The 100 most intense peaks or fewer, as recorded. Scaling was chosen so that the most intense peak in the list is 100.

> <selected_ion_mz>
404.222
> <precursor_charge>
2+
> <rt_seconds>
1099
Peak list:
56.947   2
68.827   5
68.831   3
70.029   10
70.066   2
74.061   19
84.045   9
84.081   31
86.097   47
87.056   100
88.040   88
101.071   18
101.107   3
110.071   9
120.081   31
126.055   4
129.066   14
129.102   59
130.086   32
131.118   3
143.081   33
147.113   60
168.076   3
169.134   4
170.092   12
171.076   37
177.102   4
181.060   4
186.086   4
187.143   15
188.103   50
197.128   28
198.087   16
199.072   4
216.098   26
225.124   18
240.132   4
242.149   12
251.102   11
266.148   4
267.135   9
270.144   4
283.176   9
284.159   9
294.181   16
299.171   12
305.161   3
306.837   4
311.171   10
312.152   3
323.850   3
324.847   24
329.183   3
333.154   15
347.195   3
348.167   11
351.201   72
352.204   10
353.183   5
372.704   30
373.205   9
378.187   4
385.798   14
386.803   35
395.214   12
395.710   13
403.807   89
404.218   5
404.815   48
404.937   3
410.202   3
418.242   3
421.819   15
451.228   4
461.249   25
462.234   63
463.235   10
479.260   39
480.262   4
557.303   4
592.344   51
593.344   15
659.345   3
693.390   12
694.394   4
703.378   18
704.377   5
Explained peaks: 147.113 [y1 +K]; 294.181 [y2 +F]; 351.201 [y3 +G]; 479.260 [y4 +Q]; 240.132 [y4^2]; 592.344 [y5 +L]; 693.390 [y6 +T]; 216.098 [b2 +NT]; 329.183 [b3 +L]; 129.102 [y1-H2O]; 130.086 [y1-NH3]; 461.249 [y4-H2O]; 462.234 [y4-NH3]; 198.087 [b2-H2O]; 199.072 [b2-NH3]; 311.171 [b3-H2O]; 312.152 [b3-NH3]; 87.056 [a1]; 188.103 [a2]; 395.214 [p-H2O^2]; 395.710 [p-NH3^2]; 404.218 [p^2]; 186.086 [internal QG]; 242.149 [internal LQ]; 299.171 [internal LQG]; 333.154 [internal QGF]; 74.061 [immonium T]; 84.045 [immonium Q-NH3]; 84.081 [immonium K-NH3]; 86.097 [immonium L/I]; 101.071 [immonium Q]; 101.107 [immonium K]; 120.081 [immonium F]; 352.204 [y3+i]; 463.235 [y4-NH3+i]; 480.262 [y4+i]; 593.344 [y5+i]; 694.394 [y6+i]
Shortlist:
- NTLQGFK	almost certain, 99%
Mods: none | Molecular formula: C36H58N10O11 | Monoisotopic mass: 806.4287 Da | Explained intensity: 57% | Measured neutral mass: 806.429 Da | Order taken from the database: none

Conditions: Species sampled: Xenopus laevis. Proteins trypsin-digested overnight, desalted on ZipTip C18; nanoLC (50 cm PepMap C18, 98 min gradient) on Q Exactive Plus, full scan 70,000 resolution, HCD Top20 data-dependent MS/MS. The protease here was trypsin. Measurements were performed with Q Exactive Plus as the instrument.